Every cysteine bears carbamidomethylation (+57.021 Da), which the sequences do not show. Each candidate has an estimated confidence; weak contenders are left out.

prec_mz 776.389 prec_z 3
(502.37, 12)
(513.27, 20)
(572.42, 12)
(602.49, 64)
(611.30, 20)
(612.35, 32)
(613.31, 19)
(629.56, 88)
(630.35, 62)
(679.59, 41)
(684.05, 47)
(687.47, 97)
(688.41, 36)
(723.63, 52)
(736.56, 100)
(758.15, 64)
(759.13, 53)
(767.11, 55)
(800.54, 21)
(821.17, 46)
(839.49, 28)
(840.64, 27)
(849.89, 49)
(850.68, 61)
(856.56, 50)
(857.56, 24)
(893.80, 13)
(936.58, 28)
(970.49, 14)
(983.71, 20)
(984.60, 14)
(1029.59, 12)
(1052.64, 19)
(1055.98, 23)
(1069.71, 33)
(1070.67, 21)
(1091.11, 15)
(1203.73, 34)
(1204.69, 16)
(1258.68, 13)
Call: SLNSNININVN[+0.9840]NN[+0.9840]NIGQQQVK (prob. 0.30) or SLNSNININVN[+0.9840]NNN[+0.9840]IGQQQVK (prob. 0.20) or SLNSNININVNN[+0.9840]N[+0.9840]NIGQQQVK (prob. 0.20) or SLNSNININVNN[+0.9840]NN[+0.9840]IGQQQVK (prob. 0.15)
The peaks do not settle the modification site.
Protein: SWI/SNF chromatin-remodeling complex subunit SWI1 (SWI1, P09547); Location: 573-593; Neutral mass: 2326.145 Da
Explained peaks (best match):
502.37: y4
572.42: y10++
611.30: b6-H2O
612.35: y5-H2O or b6-NH3
629.56: b6
679.59: y12++
687.47: y6
688.41: y6 isotope
736.56: y13++
800.54: y7
821.17: b15++
839.49: b8-NH3
849.89: y15++ or b16++
856.56: b8
857.56: b8 isotope
970.49: b9
1029.59: y9
1069.71: b10
1070.67: b10 isotope
1091.11: b20++
1258.68: y11

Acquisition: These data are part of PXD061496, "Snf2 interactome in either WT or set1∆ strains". The sample was sourced from Saccharomyces cerevisiae. Recorded for this sample: material: Snf2-GFP affinity purification; extract: GFP nanobody pull-down, in-gel trypsin digest. Digestion: trypsin. The mass spectrometer was Orbitrap Fusion. Fragment tolerance: 0.5 m/z.